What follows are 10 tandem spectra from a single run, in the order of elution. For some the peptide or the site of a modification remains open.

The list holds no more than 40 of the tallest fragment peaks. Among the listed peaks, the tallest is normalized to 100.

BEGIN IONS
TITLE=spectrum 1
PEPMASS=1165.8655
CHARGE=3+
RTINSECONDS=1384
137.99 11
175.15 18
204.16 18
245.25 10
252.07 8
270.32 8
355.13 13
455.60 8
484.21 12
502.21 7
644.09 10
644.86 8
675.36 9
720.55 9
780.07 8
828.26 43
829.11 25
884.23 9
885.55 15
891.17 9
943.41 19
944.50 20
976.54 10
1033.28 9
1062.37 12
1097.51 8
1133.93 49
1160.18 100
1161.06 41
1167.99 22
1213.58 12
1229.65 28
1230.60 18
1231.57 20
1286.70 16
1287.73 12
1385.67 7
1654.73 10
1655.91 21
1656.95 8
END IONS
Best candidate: EQ[Deamidated]RGEEVDQSAPEQEQPATVSHEEEQASTIR
Confidence: 0.50
Close rivals: EQRGEEVDQSAPEQ[Deamidated]EQPATVSHEEEQASTIR, probability 0.10; EQRGEEVDQSAPEQEQPATVSHEEEQASTIR isolated at M+1, probability 0.05; EQRGEEVDQSAPEQEQ[Deamidated]PATVSHEEEQASTIR, probability 0.05
Peak annotations, taking the likeliest candidate: y1+ (175.15) | y2-H2O+ (270.32) | y11++ (644.09) | y6+ (675.36) | y15++ (828.26) | b8+ (944.50) | y9+ (1062.37) | y20++ (1133.93) | parent-H2O+++ (1160.18) | b11-NH3+ (1213.58) | y11+ (1286.70) | y11+ iso1 (1287.73) | y12+ (1385.67) | y15+ (1654.73)

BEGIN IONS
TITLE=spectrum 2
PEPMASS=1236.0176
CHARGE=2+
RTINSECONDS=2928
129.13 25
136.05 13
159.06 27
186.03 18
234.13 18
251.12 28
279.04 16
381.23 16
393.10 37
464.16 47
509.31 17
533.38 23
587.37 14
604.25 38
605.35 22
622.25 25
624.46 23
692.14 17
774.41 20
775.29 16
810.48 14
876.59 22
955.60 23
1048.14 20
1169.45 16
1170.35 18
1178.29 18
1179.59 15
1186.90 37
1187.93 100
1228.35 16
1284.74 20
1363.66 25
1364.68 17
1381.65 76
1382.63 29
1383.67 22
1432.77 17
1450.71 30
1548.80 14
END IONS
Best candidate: DYNASASTIS[Phospho]PPSSMEEDKFSK
Confidence: 0.95
Peak annotations: y1-H2O+ (129.13) | Y immonium (136.05) | y2+ (234.13) | a2+ (251.12) | b2+ (279.04) | y3+ (381.23) | b3+ (393.10) | b4+ (464.16) | y4+ (509.31) | b5-H2O+ (533.38) | b6-H2O+ (604.25) | b6+ (622.25) | y5+ (624.46) | b8+ (810.48) | y16-H3PO4++ (876.59) | y18-H3PO4++ (955.60) | y20-H3PO4++ (1048.14) | parent-H3PO4++ (1186.90) | y11+ or b12+ (1284.74) | y12-H2O+ (1363.66) | y12-H2O+ iso1 (1364.68) | y12+ (1381.65) | y12+ iso1 (1382.63) | y13-H3PO4+ (1450.71) | y13+ (1548.80)

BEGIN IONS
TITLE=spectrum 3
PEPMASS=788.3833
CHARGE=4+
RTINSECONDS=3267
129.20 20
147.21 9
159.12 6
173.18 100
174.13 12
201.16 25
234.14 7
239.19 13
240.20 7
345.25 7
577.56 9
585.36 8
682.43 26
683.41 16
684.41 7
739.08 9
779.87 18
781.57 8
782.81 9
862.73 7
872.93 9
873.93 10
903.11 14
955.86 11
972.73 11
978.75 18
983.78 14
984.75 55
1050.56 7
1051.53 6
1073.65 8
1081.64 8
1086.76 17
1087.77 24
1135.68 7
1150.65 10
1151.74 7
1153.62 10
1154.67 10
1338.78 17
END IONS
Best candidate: SISGTSTSEKPNSMDTANTSPFKVPGFFSK isolated at M+1
Confidence: 0.90
Peak annotations: y1-H2O+ (129.20) | y1+ (147.21) | a2+ (173.18) | b2+ (201.16) | y2+ (234.14) | b4+ (345.25) | y10++ (577.56) | y5+ (585.36) | y6+ (682.43) | y7+ (781.57) | b19++ (955.86) | y20++ (1086.76) | y10-H2O+ (1135.68) | y21++ (1150.65) | y10+ (1153.62)

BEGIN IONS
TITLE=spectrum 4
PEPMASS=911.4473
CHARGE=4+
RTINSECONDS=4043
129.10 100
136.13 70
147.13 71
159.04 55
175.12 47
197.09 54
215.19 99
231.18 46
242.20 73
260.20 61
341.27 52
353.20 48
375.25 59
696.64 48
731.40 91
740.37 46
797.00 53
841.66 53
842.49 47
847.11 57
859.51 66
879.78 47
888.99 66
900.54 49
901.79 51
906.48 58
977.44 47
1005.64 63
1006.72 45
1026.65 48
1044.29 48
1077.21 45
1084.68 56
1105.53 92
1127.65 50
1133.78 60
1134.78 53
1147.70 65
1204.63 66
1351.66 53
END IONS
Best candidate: EIQQQMESRDEETLELKETYTSLQQEVDIK isolated at M+2
Confidence: 0.90
Peak annotations: y1-H2O+ (129.10) | Y immonium (136.13) | y1+ (147.13) | a2+ (215.19) | y2-H2O+ (242.20) | y2+ (260.20) | b3-H2O+ (353.20) | y3+ (375.25) | y6+ (731.40) | y14++ (841.66) | y7+ (859.51) | parent-H2O++++ (906.48) | y25+++ (1005.64) | y28+++ or y19++ (1133.78)

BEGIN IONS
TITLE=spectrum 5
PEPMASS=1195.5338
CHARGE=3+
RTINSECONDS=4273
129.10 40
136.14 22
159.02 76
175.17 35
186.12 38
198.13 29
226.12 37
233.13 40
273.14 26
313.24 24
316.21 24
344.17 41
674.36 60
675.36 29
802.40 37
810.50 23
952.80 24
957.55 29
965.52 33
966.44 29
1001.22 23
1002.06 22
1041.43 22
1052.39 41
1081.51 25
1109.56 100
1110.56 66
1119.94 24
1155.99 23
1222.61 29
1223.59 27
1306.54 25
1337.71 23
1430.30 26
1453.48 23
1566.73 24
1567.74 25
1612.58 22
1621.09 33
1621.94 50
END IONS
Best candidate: ASGQPQSAAASGDKAFEDWLN[Deamidated]DDLGSYQGAQENR
Confidence: 0.40
Close rivals: ASGQPQ[Deamidated]SAAASGDKAFEDWLNDDLGSYQGAQENR, probability 0.20; ASGQPQSAAASGDKAFEDWLNDDLGSYQGAQENR isolated at M+1, probability 0.15
Peak annotations, taking the likeliest candidate: Y immonium (136.14) | y1+ (175.17) | b3-H2O+ (198.13) | a4+ (316.21) | b4+ (344.17) | y6+ (674.36) | y6+ iso1 (675.36) | y7+ (802.40) | y8+ (965.52) | y9+ (1052.39) | y30+++ (1081.51) | y10+ (1109.56) | y10+ iso1 (1110.56) | y20-H2O++ (1155.99) | y11+ (1222.61) | y11+ iso1 (1223.59) | y23-NH3++ or y23-H2O++ (1306.54) | y12+ (1337.71) | y14+ (1567.74) | y30++ (1621.09)

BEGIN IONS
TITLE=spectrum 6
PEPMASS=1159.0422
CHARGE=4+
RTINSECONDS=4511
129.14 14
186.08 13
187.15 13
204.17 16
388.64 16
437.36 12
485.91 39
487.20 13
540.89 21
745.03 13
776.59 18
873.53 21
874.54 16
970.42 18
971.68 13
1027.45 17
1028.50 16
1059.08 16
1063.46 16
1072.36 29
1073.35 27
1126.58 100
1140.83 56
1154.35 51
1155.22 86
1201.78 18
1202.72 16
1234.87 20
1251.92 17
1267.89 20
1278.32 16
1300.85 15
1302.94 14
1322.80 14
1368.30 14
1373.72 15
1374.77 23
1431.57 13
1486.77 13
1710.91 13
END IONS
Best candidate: QREEQLVSFDSHEEWNQMQSQEEEAAITEQDLELIKER isolated at M+1
Confidence: 0.55
Peak annotations: b8++ (485.91) | y22+++ or b21+++ (873.53) | b8+ (970.42) | b17++ or y18++ (1072.36) | y9-NH3+ (1126.58) | parent-H2O++++ (1154.35) | b19++ (1201.78) | y22-H2O++ or b21-NH3++ (1300.85) | y11+ or b22++ (1373.72) | y12+ (1486.77)

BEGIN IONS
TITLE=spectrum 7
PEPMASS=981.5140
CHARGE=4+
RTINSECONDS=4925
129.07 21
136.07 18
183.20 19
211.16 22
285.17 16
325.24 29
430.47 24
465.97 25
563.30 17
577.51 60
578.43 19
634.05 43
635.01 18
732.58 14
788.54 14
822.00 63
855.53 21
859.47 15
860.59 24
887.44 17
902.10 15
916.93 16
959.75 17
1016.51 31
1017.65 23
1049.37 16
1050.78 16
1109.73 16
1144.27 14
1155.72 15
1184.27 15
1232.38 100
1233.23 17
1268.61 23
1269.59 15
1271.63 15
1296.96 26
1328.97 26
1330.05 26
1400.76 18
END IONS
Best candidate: RYQDAPGVEHIPVVQIDLSVPLKVPGMPM[Oxidation]SDQYVK isolated at M+1
Confidence: 0.45
Close rivals: RYQDAPGVEHIPVVQIDLSVPLKVPGM[Oxidation]PMSDQYVK isolated at M+1, probability 0.40
Localization is not certain.
Peak annotations, taking the likeliest candidate: a1+ or y1-H2O+ (129.07) | Y immonium (136.07) | b4+ (563.30) | b10++ (577.51) | b11++ (634.05) | b7+ (788.54) | a8+ (859.47) | b8+ (887.44) | b16++ (902.10) | b17++ (959.75) | b9+ (1016.51) | b9+ iso1 (1017.65) | b19-H2O++ (1050.78) | y11+ (1268.61) | y11+ iso1 (1269.59) | y24++ (1328.97)

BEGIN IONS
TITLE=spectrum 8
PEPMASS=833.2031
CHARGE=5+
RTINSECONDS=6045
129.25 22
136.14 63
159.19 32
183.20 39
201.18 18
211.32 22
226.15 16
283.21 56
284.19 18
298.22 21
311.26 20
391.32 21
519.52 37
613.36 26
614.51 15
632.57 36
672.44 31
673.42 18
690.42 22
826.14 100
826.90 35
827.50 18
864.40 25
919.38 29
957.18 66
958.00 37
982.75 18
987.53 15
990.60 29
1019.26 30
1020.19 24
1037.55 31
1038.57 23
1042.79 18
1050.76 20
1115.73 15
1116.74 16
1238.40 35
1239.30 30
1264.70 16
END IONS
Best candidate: YFPISLSDLASVDYDPFMHLESLKEPEPLHSPDSER isolated at M+1
Confidence: 0.90
Peak annotations: Y immonium (136.14) | a2+ (283.21) | b2+ (311.26) | y3+ (391.32) | y9++ (519.52) | y11++ (632.57) | y6+ (690.42) | y21+++ (826.14) | y7+ (827.50) | y22+++ (864.40) | y24+++ (957.18) | y26+++ (1019.26) | y9+ (1037.55) | y9+ iso1 (1038.57) | y27+++ (1042.79) | y18++ (1050.76) | y21++ (1238.40) | b22++ (1264.70)

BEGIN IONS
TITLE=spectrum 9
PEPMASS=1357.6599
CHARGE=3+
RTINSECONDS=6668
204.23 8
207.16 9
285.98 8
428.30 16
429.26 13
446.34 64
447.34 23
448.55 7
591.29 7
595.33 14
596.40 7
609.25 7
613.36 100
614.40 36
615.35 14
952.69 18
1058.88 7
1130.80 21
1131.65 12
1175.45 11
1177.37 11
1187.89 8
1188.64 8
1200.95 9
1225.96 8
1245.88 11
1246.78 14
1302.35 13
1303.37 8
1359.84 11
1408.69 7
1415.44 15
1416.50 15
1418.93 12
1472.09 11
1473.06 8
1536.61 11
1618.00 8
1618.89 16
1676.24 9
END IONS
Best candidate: SFSESAINYEIIIIDDGSPDGTREVAEQLAEIYGPDR isolated at M+1
Confidence: 0.85
Peak annotations: a2+ (207.16) | b6-H2O+ (591.29) | b6+ (609.25) | y17++ (952.69) | y19++ (1058.88) | y21++ (1130.80) | y22++ (1187.89) | y23++ (1245.88) | y24++ (1302.35) | y26++ (1415.44) | y27++ (1472.09) | y28++ (1536.61) | y29++ (1618.00) | b31++ (1676.24)

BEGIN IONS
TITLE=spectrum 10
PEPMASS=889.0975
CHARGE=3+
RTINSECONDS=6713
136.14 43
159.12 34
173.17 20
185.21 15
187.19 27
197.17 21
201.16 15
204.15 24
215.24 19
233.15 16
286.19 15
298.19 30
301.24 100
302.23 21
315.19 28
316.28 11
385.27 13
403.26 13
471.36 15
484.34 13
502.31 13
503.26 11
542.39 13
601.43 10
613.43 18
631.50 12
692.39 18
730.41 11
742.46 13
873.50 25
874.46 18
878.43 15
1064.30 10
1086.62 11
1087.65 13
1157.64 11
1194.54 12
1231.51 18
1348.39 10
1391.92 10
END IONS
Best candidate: WQYDVWSNDVTLANVMEAAGLPGK isolated at M+1
Confidence: 0.99
Peak annotations: Y immonium (136.14) | W immonium (159.12) | y2-NH3+ (187.19) | y2+ (204.15) | b2-NH3+ (298.19) | y3+ (301.24) | b2+ (315.19) | y5+ (471.36) | y6+ (542.39) | y7+ (613.43) | b5+ (692.39) | y8+ (742.46) | y9+ (873.50) | y9+ iso1 (874.46) | b6+ (878.43) | y11+ (1086.62) | y12+ (1157.64) | b9+ (1194.54)

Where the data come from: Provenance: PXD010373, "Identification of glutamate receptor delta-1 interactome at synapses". Species sampled: Mus musculus. The study maps proteins that bind the glutamate receptor delta-1 (GluD1) at developing synapses, to explain how it organises inhibitory synapses. GluD1 was immunoprecipitated from synaptic membrane fractions of postnatal day 15 mouse brains in three independent replicates, each compared with a control pull-down using total rabbit IgG. Recorded for this sample: strain: Swiss; material: brain synaptic membrane fraction; time: postnatal day 15; extract: immunoprecipitation, on-bead tryptic digest. Digestion of the proteins employed trypsin. The instrument in this experiment was Orbitrap Fusion Lumos; ions were fragmented by HCD. Fragments were measured at unit resolution, so match them within 0.5 m/z.